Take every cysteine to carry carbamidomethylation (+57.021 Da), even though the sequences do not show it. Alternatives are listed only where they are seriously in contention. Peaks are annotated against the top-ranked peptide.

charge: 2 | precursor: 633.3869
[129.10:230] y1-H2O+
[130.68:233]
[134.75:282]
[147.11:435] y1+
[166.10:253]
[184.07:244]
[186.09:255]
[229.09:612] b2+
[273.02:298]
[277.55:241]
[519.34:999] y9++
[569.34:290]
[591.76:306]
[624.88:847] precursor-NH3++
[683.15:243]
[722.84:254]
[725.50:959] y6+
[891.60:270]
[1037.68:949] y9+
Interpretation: NNPSKPLRVIK
Assignment confidence: 90%
Other contenders: nothing close
Calculated monoisotopic mass: 1264.7616 Da; Precursor error: -1.8 ppm; Intensity explained: 61%; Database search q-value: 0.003; Source protein: WD repeat-containing protein 1 (Wdr1, O88342)

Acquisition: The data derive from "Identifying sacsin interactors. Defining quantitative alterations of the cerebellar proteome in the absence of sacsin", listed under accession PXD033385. The study's record names Homo sapiens and Mus musculus. Experimental condition: strain: C57BL/6; material: cerebellum; genotype: wild type; extract: whole tissue lysate (8 M urea); method: Orbitrap Exploris 480. Digestion enzyme: trypsin. The data were collected using HCD fragmentation.